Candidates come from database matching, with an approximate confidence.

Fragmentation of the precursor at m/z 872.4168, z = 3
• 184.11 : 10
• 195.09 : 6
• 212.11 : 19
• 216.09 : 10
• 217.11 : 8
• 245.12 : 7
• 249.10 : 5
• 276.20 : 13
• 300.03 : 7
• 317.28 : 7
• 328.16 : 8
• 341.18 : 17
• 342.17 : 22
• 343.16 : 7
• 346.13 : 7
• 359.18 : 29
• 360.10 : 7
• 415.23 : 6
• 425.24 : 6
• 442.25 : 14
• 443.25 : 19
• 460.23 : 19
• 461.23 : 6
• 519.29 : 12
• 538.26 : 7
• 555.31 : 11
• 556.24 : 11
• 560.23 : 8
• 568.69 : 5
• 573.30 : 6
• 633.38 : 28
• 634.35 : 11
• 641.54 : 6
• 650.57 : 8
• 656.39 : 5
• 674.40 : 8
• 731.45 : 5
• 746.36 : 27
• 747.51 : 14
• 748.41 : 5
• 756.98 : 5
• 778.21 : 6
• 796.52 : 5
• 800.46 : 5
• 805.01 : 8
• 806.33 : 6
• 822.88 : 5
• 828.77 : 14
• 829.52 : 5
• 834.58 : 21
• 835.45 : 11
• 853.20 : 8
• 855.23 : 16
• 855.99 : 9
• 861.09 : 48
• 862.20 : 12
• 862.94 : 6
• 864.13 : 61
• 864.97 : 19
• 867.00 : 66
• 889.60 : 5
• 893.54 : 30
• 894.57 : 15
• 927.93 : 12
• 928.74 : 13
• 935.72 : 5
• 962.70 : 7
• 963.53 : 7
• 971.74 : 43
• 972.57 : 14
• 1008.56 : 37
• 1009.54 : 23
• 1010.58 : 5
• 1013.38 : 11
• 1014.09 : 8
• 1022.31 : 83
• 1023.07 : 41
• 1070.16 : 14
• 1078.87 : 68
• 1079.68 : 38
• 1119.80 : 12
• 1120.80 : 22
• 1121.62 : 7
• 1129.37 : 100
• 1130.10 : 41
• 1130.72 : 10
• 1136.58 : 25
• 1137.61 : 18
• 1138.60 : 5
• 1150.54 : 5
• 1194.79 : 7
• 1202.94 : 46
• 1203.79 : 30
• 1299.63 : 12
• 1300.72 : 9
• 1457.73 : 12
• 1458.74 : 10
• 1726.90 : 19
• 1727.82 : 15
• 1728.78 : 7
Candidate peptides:
  NPFTLTSKPGDGTYQDFLNNETR: 99%
Theoretical neutral mass: 2614.2300 Da
Precursor error: -0.5 ppm
Share of listed intensity explained: 60%
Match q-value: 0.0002
Protein: Pyruvate:ferredoxin oxidoreductase (Ccel_0016, B8I3S7)
Protein positions: 1123-1145
Precursor neutral mass: 2614.229 Da
Order taken from the database: P9-D11, G12-T13, N20-E21, T22-R23
Assigned peaks: a2 at 184.11, b2-NH3 at 195.09, b2 at 212.11, y2 at 276.20, y5++ at 317.28, b3-H2O at 341.18, b3-NH3 at 342.17, b3 at 359.18, b3 iso1 at 360.10, b4-H2O at 442.25, b4-NH3 at 443.25, b4 at 460.23, b4 iso1 at 461.23, y4 at 519.29, b5-H2O at 555.31, b5-NH3 at 556.24, b5 at 573.30, y5 at 633.38, y5 iso1 at 634.35, b6-H2O at 656.39, b6 at 674.40, b14-H2O++ at 731.45, y6 at 746.36, y6 iso1 at 747.51, y22+++ at 834.58, y15++ at 864.13, b8 at 889.60, y7 at 893.54, y7 iso1 at 894.57, y16++ at 927.93, b17++ at 935.72, y17++ at 971.74, y8 at 1008.56, y8 iso1 at 1009.54, y18++ at 1022.31, y19++ at 1078.87, y20++ at 1129.37, y9 at 1136.58, y9 iso1 at 1137.61, y21++ at 1202.94, y10 at 1299.63, y10 iso1 at 1300.72, y12 at 1457.73, y12 iso1 at 1458.74, y15 at 1726.90, y15 iso1 at 1727.82

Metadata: Proteins were proteolysed with trypsin. Peptides were fragmented with HCD and the spectra were recorded on LTQ Orbitrap Elite. The fragment scans are low resolution (about ±0.5 m/z).